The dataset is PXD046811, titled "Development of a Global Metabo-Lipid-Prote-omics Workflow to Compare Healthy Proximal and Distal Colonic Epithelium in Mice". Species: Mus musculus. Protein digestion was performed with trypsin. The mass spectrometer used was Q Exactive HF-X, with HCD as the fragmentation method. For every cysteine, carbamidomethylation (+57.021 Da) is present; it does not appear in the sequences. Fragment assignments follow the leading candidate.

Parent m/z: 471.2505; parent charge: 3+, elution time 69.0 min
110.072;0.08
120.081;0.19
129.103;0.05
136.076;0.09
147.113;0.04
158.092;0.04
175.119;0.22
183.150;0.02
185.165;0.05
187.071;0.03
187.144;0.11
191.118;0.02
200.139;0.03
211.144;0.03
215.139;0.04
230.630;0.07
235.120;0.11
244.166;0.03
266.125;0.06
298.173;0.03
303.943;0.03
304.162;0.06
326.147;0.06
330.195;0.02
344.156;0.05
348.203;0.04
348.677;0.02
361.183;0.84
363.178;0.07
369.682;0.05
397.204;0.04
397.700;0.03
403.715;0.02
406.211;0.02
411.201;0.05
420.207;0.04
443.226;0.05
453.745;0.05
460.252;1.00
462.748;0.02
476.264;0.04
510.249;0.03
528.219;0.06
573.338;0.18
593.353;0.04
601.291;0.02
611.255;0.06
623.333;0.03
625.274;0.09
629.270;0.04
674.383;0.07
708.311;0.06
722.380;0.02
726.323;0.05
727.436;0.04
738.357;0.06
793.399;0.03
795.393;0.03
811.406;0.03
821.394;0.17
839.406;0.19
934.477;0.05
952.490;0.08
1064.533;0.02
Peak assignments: 460.252 = y4 | 361.183 = y3 | 175.119 = y1 | 839.406 = b7 | 120.081 = immonium F | 573.338 = y5 | 821.394 = b7-H2O | 187.144 = int. TL-CO | 235.120 = int. PH | 625.274 = int. PHQFD | 952.490 = b8 | 110.072 = immonium H | 674.383 = y6 | 363.178 = int. PHQ | 230.630 = y4++ | 266.125 = int. HQ | 528.219 = int. HQFD | 304.162 = y2 | 738.357 = b6 | 369.682 = b6++ | 726.323 = int. PHQFDT | 344.156 = y3-NH3 | 443.226 = y4-NH3 | 411.201 = b7-H2O++ | 934.477 = b8-H2O | 158.092 = y1-NH3 | 476.264 = b4 | 420.207 = b7++ | 215.139 = int. TL | 348.203 = b3 | 811.406 = a7 | 623.333 = b5 | 187.071 = int. GE | 510.249 = int. PHQF | 211.144 = b2 | 330.195 = b3-H2O | 183.150 = a2 | 1064.533 = y9
Top hit: LPHQFDTLVGER, probability 99%
Explained intensity: 82%
Bonds covered: 10 of 11
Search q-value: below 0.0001